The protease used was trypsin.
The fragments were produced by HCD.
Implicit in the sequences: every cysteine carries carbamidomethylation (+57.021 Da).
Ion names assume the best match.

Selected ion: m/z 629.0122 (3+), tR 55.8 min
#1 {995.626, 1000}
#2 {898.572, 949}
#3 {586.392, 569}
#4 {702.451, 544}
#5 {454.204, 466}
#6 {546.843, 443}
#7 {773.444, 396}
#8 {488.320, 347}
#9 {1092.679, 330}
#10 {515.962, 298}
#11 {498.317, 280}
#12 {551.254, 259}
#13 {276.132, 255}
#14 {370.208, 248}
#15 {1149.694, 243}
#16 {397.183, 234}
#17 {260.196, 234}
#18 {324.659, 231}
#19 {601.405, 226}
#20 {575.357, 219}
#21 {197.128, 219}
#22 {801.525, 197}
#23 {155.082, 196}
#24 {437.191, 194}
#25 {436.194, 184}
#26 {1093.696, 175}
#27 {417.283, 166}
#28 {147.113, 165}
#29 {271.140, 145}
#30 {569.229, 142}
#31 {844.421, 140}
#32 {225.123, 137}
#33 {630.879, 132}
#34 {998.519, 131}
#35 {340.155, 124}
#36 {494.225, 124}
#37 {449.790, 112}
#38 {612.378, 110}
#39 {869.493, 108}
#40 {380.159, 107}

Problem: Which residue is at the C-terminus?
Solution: Lysine (K)

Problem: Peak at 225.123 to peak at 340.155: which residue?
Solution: The gap amounts to 115.032; the matching residue is aspartate (D) at residue mass 115.027.

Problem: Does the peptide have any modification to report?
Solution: Modified: yes (cyclisation to pyroglutamate on the N-terminus).

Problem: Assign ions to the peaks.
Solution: 995.626 -> y10; 898.572 -> y9; 702.451 -> y7; 454.204 -> int PGGGQG; 546.843 -> y11^2; 773.444 -> y17^2; 488.320 -> y5; 1092.679 -> y11; 515.962 -> y17^3; 498.317 -> y10^2; 1149.694 -> y12; 397.183 -> int PGGGQ; 601.405 -> y6; 575.357 -> y12^2; 197.128 -> a2; 801.525 -> y8; 155.082 -> int PG; 417.283 -> y4; 147.113 -> y1; 225.123 -> b2; 340.155 -> b3; 494.225 -> b5; 449.790 -> y9^2

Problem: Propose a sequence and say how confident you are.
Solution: [-17.0265]-QLDPGGGQGPPPVTLAAAKK, probability 99%